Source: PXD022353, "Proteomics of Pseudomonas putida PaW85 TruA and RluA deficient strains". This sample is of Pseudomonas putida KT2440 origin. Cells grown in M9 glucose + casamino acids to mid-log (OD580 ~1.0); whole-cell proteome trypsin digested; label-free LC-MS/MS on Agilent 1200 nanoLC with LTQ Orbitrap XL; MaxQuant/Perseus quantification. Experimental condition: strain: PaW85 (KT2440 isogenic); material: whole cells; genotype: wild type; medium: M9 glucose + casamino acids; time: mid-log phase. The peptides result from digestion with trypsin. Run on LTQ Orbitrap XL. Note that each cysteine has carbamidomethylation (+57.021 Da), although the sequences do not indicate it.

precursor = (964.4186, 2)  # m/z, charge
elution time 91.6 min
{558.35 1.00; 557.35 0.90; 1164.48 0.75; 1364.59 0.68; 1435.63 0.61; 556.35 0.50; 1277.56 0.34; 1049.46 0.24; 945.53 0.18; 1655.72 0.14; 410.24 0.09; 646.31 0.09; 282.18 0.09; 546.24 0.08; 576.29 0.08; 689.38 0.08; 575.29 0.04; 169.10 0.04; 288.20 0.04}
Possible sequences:
- GSQGYASIDSNSDNDELR 0.90
Calculated mass: 1926.8191 Da; Precursor mass error: +1.8 ppm; Explained intensity: 50%; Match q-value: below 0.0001; Neutral mass: 1926.823 Da
Fragment ions: {"288.20": "y2", "646.31": "y5", "1049.46": "y9", "1164.48": "y10", "1277.56": "y11", "1364.59": "y12", "1435.63": "y13", "1655.72": "y15", "546.24": "b6-H2O"}